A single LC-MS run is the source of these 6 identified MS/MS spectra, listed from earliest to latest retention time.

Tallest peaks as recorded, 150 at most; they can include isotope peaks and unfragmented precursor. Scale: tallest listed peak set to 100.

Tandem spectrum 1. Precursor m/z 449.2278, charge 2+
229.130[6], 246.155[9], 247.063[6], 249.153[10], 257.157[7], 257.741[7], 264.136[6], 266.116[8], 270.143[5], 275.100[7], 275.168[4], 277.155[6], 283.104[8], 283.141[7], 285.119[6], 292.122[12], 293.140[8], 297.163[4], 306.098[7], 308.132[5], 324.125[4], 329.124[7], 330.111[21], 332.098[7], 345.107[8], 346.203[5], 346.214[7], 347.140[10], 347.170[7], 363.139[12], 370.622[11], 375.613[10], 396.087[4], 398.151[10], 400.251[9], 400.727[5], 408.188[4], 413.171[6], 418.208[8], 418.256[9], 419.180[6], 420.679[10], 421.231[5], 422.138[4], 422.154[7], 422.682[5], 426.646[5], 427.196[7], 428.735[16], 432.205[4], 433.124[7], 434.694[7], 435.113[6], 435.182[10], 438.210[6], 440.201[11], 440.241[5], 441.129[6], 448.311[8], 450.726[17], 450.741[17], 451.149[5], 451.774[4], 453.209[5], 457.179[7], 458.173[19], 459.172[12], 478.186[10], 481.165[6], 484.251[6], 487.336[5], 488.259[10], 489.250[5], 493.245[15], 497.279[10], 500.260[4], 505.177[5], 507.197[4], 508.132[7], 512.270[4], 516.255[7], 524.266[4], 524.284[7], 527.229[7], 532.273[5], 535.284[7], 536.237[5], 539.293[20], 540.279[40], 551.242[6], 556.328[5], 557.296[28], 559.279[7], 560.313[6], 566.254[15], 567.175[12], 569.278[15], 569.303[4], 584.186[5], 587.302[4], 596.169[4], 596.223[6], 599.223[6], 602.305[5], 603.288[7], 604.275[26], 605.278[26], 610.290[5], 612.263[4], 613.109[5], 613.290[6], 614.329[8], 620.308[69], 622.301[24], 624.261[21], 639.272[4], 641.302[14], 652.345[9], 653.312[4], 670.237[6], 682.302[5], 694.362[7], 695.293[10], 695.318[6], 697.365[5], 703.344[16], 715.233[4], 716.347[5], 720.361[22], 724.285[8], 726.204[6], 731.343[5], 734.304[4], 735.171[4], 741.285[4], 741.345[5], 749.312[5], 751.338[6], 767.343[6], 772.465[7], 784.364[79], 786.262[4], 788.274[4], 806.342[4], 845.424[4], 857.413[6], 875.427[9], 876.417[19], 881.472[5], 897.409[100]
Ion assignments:
275.168 → y2 +QK
346.214 → y3 +A
493.245 → y4 +M[Oxidation]
784.364 → y6 +YQ
277.155 → b2 +LY
751.338 → b6
604.275 → y5-NH3
767.343 → y6-NH3
Candidate: LYQM[Oxidation]AQK, probability 0.90
Elemental formula: C39H64N10O12S
Bonds covered: 6 of 6
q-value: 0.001
From protein: Adenosylhomocysteinase (ahcY, Q9ABH0)
Residues: 197-203
Protein's organism: Caulobacter vibrioides

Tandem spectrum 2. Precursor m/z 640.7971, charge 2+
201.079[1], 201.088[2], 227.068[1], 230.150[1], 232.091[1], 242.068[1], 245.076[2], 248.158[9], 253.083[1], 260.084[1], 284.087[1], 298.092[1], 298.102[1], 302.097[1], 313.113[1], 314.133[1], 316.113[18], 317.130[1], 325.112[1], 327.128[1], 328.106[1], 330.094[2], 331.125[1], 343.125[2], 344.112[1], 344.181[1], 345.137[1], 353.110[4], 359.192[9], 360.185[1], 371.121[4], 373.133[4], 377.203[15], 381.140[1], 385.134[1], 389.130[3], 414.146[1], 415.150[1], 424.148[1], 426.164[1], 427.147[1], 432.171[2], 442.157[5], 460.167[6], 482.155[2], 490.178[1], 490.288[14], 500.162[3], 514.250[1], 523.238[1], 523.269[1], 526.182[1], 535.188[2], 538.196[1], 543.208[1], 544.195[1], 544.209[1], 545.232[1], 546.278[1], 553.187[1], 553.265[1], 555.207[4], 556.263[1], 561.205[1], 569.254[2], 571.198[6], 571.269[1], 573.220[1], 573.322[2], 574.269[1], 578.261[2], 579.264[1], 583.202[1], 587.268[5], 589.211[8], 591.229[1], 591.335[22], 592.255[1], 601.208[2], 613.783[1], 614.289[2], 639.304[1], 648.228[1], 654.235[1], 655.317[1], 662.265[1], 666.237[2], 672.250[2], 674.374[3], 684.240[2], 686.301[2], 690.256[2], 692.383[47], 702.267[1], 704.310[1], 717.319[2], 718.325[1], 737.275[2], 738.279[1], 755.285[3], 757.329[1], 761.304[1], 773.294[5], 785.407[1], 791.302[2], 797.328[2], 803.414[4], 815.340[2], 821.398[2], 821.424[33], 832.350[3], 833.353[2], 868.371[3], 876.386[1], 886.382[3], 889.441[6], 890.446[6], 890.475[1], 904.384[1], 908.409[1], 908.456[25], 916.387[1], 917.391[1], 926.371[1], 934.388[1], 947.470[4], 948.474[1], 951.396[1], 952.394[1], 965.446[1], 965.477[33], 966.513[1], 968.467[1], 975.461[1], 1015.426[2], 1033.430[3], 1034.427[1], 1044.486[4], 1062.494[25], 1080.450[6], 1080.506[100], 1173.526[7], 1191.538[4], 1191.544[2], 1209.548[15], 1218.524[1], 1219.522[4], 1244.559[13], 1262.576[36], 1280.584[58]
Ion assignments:
248.158 → y2 +TK
377.203 → y3 +E
490.288 → y4 +L
591.335 → y5 +T
692.383 → y6 +T
821.424 → y7 +E
908.456 → y8 +S
965.477 → y9 +G
1080.506 → y10 +D
1209.548 → y11 +E
201.088 → b2 +AE
316.113 → b3 +D
373.133 → b4 +G
460.167 → b5 +S
589.211 → b6 +E
690.256 → b7 +T
791.302 → b8 +T
904.384 → b9 +L
1033.430 → b10 +E
230.150 → y2-H2O
359.192 → y3-H2O
573.322 → y5-H2O
674.374 → y6-H2O
803.414 → y7-H2O
890.446 → y8-H2O
947.470 → y9-H2O
1062.494 → y10-H2O
1191.538 → y11-H2O
298.102 → b3-H2O
442.157 → b5-H2O
571.198 → b6-H2O
672.250 → b7-H2O
773.294 → b8-H2O
886.382 → b9-H2O
1015.426 → b10-H2O
345.137 → a4
432.171 → a5
662.265 → a7
1280.584 → p
227.068 → internal ED-H2O
245.076 → internal ED
284.087 → internal EDG-H2O
302.097 → internal EDG
344.181 → internal TLE
389.130 → internal EDGS
948.474 → y9-H2O isotope
1034.427 → b10 isotope
Candidate: AEDGSETTLETK, probability 0.99
Elemental formula: C51H85N13O25
Bonds covered: 10 of 11
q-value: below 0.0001
From protein: Dihydrolipoyl dehydrogenase (CCNA_00346, A0A0H3C3C8)
Residues: 127-138
Protein's organism: Caulobacter vibrioides

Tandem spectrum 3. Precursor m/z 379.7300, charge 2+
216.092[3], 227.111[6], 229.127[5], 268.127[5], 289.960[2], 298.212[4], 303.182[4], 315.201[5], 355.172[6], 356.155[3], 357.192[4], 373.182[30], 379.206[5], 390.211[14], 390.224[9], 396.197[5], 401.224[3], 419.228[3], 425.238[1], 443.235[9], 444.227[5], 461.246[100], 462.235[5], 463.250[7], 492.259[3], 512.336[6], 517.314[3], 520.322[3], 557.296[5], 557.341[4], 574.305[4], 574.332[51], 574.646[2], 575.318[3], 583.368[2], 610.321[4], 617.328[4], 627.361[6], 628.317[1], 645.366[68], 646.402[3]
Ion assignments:
303.182 → y3 +GAR
390.211 → y4 +S
461.246 → y5 +A
574.332 → y6 +I
645.366 → y7 +A
298.212 → b3 +LAI
229.127 → y2-NH3
373.182 → y4-NH3
443.235 → y5-H2O
444.227 → y5-NH3
557.296 → y6-NH3
627.361 → y7-H2O
Candidate: LAIASGAR, probability 0.99
Elemental formula: C32H59N11O10
Bonds covered: 5 of 7
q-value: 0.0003
From protein: Dimethylallyltransferase/geranyltranstransferase (CCNA_02150, A0A0H3C9P5)
Residues: 145-152
Protein's organism: Caulobacter vibrioides

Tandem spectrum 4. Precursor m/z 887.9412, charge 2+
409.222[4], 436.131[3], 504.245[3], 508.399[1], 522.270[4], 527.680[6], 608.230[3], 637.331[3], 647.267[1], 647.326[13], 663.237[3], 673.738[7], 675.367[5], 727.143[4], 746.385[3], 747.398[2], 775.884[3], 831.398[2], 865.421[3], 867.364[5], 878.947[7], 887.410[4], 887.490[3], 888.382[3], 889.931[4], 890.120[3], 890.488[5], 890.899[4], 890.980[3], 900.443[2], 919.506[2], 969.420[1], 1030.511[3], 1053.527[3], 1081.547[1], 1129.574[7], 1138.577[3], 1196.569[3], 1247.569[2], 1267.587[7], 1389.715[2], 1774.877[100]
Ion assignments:
647.326 → y5
746.385 → y6 +V
1081.547 → y9 +STF
1138.577 → y10 +G
1267.587 → y11 +E
831.398 → y15++
409.222 → b4
637.331 → b6 +VE
878.947 → p-H2O++
1774.877 → p
Candidate: ITGHVEGSTFVPYPDR, probability 0.90
Elemental formula: C80H119N21O25
Bonds covered: 7 of 15
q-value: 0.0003
From protein: peptidoglycan lytic exotransglycosylase (CCNA_03856, A0A0H3CDC9)
Residues: 179-194
Protein's organism: Caulobacter vibrioides

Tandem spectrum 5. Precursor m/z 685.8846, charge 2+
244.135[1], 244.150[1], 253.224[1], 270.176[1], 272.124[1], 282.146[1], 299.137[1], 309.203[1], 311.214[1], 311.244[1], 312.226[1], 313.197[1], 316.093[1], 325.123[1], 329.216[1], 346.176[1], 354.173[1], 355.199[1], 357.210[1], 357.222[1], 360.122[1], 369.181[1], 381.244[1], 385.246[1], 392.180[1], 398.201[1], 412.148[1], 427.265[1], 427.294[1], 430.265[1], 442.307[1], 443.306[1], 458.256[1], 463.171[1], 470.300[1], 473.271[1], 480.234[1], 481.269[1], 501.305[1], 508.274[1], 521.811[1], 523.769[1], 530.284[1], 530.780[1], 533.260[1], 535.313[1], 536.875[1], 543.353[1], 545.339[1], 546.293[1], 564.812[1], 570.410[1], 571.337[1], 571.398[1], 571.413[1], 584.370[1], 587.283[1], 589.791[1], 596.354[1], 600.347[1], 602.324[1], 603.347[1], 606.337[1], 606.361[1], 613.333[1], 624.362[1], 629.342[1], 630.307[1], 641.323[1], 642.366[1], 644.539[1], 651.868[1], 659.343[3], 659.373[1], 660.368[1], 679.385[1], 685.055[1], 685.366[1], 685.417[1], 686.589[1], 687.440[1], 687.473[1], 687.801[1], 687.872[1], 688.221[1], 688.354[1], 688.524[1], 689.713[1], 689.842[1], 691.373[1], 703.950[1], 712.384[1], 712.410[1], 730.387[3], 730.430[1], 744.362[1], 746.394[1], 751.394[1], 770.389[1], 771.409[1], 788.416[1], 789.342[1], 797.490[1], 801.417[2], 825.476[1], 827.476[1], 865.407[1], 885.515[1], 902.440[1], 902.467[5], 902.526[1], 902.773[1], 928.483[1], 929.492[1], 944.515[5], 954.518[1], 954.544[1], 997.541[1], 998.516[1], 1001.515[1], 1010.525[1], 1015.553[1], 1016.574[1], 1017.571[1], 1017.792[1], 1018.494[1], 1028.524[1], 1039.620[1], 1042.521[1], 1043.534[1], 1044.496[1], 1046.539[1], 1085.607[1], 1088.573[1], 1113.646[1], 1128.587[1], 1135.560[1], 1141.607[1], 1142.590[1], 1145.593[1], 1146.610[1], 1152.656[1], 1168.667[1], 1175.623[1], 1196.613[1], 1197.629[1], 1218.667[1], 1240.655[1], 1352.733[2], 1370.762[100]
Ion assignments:
546.293 → y4
659.373 → y5 +L
788.416 → y6 +E
944.515 → y7 +R
530.284 → y8++ +D
629.342 → y10++ +VV
312.226 → b3 +LVV
712.410 → b6 +DRE
825.476 → b7 +L
954.518 → b8 +E
770.389 → y6-H2O
1042.521 → y8-NH3
1141.607 → y9-NH3
1240.655 → y10-NH3
797.490 → a7
1370.762 → p
1043.534 → y8-NH3 isotope
Candidate: LVVDRELEIER, probability 0.90
Elemental formula: C59H103N17O20
Bonds covered: 7 of 10
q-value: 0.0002
From protein: DNA topoisomerase 1 (topA, A0A0H3CA12)
Residues: 176-186
Protein's organism: Caulobacter vibrioides
Probably mixed in: SGVILTAAGQEAVR, 2+, precursor 686.38. Ions: b5 470.300, y5 602.324, y6 659.343, y7 730.387, y8 801.417, y9 902.467, y10 1015.553

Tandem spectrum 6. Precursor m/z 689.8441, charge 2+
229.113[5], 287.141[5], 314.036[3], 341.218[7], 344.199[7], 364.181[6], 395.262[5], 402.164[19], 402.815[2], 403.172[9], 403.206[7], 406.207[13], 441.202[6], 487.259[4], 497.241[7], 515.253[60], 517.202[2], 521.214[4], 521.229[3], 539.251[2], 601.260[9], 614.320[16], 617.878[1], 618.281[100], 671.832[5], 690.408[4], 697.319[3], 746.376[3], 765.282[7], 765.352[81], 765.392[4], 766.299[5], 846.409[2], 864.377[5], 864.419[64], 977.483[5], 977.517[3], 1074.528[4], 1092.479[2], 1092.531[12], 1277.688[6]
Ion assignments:
406.207 → y4
521.229 → y5 +D
618.281 → y6 +P
765.352 → y7 +F
864.419 → y8 +V
1092.531 → y10 +DL
287.141 → b2 +[Acetyl]-MI
402.164 → b3 +D
515.253 → b4 +L
614.320 → b5 +V
601.260 → y6-NH3
846.409 → y8-H2O
1074.528 → y10-H2O
497.241 → b4-H2O
487.259 → a4
344.199 → internal VFP
Candidate: [Acetyl]-MIDLVFPDGSSR, probability 0.90
Elemental formula: C60H95N15O20S
Bonds covered: 7 of 11
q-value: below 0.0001
From protein: Threonine--tRNA ligase (thrS, B8GZS7)
Residues: 1-12
Protein's organism: Caulobacter vibrioides

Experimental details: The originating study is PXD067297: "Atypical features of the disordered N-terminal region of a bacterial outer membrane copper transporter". The biological material was derived from Caulobacter vibrioides NA1000. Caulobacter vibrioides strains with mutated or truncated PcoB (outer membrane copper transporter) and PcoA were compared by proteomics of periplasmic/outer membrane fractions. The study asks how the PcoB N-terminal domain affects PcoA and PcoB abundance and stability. Sample conditions: strain: NA1000; medium: PYE. Proteolysis was carried out with trypsin. Measurements were performed with timsTOF Pro as the instrument.